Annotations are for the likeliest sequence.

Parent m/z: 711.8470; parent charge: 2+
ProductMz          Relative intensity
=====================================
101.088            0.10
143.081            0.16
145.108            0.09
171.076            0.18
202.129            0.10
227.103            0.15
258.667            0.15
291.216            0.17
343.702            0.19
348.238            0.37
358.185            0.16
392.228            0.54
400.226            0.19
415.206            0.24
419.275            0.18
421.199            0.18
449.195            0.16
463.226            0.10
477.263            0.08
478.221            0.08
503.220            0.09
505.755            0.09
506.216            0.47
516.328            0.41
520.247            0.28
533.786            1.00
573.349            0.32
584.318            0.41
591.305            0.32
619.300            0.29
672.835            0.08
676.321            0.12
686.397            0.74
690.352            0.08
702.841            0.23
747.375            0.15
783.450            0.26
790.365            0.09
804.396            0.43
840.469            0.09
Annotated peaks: 463.226 y5, 520.247 y6, 690.352 y8, 747.375 y9, 804.396 y10, 202.129 b1, 449.195 b3, 506.216 b4, 619.300 b5, 676.321 b6, 790.365 b8, 503.220 y6-NH3, 421.199 a3, 478.221 a4, 591.305 a5, 702.841 precursor-H2O^2+, 145.108 cleaved tag
Proposed sequence: (+144.10)-GSC(+57.02)GIGGGIGGGSSR 99%
Mods: an iTRAQ 4-plex tag on the N-terminus and carbamidomethylation on C3
Theoretical neutral mass: 1421.6803 Da
Backbone bonds with an ion: 9 of 14
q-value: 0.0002
Residues whose order the peaks leave open: S2-C3, G11-R15

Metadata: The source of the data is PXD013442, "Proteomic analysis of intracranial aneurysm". Organism: Homo sapiens. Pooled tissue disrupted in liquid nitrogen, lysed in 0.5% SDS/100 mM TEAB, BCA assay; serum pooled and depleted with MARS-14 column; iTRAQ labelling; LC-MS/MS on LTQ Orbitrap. The sample: material: brain vessel tissue; groups in itraq mix: control and three intracranial aneurysm subgroups (pooled). Peptides were generated by digestion with trypsin. Spectra from LTQ Orbitrap, fragmentation method HCD.